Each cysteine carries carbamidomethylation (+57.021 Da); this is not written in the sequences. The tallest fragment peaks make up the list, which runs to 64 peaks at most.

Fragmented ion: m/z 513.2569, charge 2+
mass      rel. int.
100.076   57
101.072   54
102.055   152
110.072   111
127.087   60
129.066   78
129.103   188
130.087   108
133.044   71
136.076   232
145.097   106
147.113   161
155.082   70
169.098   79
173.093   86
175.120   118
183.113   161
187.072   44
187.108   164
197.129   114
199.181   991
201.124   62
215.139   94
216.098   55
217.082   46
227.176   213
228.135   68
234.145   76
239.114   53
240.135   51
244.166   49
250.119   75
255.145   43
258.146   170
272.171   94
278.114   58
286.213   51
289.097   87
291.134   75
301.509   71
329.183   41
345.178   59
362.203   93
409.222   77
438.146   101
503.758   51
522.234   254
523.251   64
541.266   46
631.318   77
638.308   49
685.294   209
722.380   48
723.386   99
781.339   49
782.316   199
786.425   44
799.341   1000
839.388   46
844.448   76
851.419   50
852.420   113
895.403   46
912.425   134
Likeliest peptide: LINYCQSK
P(correct): 0.65
Alternatives: LLNYCQSK - 0.30
Labelled peaks for the first candidate:
- y6, 799.341
- a2, 199.181
- y4, 522.234
- Imm-Y, 136.076
- b2, 227.176
- y5, 685.294
- y6-NH3, 782.316
- y1-H2O, 129.103
- y1, 147.113
- y7, 912.425
- y1-NH3, 130.087
- int NYC, 438.146
- y3, 362.203
- int CQ, 289.097
- y2, 234.145
- int NY-CO, 250.119
- Imm-C(cam), 133.044
- int IN, 228.135
- y3-NH3, 345.178
- int NY, 278.114
- int QS, 216.098
- Imm-Q, 101.072
- y7-NH3, 895.403

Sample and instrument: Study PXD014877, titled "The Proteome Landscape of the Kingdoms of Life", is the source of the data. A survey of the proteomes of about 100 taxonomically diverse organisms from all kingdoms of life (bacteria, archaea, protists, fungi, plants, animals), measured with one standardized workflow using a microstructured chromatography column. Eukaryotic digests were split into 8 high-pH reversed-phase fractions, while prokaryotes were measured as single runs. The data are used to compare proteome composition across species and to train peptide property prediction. Proteolytic enzyme: trypsin. Fragmentation by HCD; spectra measured on Q Exactive.